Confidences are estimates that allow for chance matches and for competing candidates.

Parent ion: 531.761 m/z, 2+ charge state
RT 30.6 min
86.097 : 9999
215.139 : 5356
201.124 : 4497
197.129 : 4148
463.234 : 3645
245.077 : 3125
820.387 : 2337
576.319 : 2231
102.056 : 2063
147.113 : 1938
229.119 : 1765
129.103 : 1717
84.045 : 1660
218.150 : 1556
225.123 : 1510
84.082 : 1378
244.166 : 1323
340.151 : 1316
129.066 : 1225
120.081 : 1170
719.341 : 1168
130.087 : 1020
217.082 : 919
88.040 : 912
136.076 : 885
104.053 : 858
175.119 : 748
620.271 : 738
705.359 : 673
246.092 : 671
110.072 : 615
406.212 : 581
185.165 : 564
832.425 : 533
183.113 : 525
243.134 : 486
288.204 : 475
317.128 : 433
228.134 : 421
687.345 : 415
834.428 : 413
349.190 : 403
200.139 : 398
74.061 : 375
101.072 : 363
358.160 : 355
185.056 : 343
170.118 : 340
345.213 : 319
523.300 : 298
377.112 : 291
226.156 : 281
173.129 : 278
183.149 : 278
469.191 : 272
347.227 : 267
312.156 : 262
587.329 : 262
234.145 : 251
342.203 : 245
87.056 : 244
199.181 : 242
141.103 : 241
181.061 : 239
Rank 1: EIDELGGMAK
Conf.: very strong, 99%
Modifications: none
Calculated monoisotopic mass: 1061.5063 Da
Share of listed intensity explained: 71%
Bond coverage: 8 of 9
Precursor neutral mass: 1061.507 Da
Stretches of unproven order: E1-I2
Interpreted peaks:
y1: 147.113
y2: 218.150
y3: 349.190
y4: 406.212
y5: 463.234
y6: 576.319
y7: 705.359
y8: 820.387
b2: 243.134
b3: 358.160
y1-H2O: 129.103
y1-NH3: 130.087
y2-H2O: 200.139
y2-NH3: 201.124
y7-H2O: 687.345
b2-H2O: 225.123
b3-H2O: 340.151
b4-H2O: 469.191
a1: 102.056
a2: 215.139
int DE-CO: 217.082
int LGG: 228.134
int DE: 245.077
int GGM: 246.092
int GGMA: 317.128
E-H2O immonium: 84.045
K-NH3 immonium: 84.082
L/I immonium: 86.097
D immonium: 88.040
M immonium: 104.053
Looks chimeric with: DLIVC(cam)DTPK/2 at m/z 530.77, with b2 229.119, y2 244.166, b3 342.203, y3 345.213, y5 620.271, y6 719.341, y7 832.425

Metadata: The proteins had been digested by trypsin. Note that fragmentation was by HCD.